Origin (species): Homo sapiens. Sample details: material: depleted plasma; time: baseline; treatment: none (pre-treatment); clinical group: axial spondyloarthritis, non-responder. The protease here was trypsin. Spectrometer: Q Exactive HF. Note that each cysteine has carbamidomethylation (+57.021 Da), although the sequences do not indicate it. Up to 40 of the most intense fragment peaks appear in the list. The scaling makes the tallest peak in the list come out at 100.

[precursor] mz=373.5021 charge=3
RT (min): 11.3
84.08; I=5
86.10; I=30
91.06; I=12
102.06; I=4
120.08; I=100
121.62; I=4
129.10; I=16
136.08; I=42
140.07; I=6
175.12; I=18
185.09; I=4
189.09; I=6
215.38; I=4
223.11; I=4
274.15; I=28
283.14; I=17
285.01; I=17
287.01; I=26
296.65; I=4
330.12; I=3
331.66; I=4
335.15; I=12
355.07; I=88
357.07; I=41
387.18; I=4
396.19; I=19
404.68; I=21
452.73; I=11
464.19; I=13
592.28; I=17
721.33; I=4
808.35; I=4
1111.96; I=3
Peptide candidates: {"FYSEKECR": "99%"}
Molecular formula: C48H71N13O16S
Bonds covered: 6 of 7
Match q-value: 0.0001
Protein: Protein AMBP (AMBP, P02760)
Position in protein: 327-334
Organism: Homo sapiens
Order not shown by the fragments: F1-Y2
Peaks accounted for: 84.08 is imm(K-NH3); 102.06 is imm(E); 120.08 is imm(F); 136.08 is imm(Y); 175.12 is y(1); 283.14 is a(2); 296.65 is y(4)++; 335.15 is y(2); 404.68 is y(6)++; 464.19 is y(3); 592.28 is y(4); 721.33 is y(5)